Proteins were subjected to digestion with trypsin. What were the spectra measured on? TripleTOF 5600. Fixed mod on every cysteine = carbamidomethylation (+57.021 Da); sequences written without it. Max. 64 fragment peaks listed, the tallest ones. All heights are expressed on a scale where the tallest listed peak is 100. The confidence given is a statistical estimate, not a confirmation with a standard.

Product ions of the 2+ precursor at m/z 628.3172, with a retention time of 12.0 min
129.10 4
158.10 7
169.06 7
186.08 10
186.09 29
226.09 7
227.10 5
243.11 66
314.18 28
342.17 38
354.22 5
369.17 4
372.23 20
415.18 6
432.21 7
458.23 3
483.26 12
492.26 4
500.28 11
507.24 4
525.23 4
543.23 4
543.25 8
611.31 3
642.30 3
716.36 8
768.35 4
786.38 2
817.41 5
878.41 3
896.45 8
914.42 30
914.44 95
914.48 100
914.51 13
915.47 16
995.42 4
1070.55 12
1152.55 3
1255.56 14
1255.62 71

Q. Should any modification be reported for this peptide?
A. Modifications to report: none.

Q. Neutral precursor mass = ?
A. The neutral mass is 1254.620 Da, from (m/z − 1.00728) × 2.

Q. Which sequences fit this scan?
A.
1. NAGVPTTDQPQK | very strong, 99%

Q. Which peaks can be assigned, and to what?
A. 158.10 a2; 169.06 b2-NH3; 186.09 b2; 226.09 b3-NH3; 243.11 b3; 314.18 a4; 342.17 b4; 372.23 y3; 483.26 y4-NH3; 500.28 y4; 716.36 y6; 817.41 y7; 896.45 y8-H2O; 914.44 y8; 1070.55 y10

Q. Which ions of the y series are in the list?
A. y3, y4, y6, y7, y8 and y10.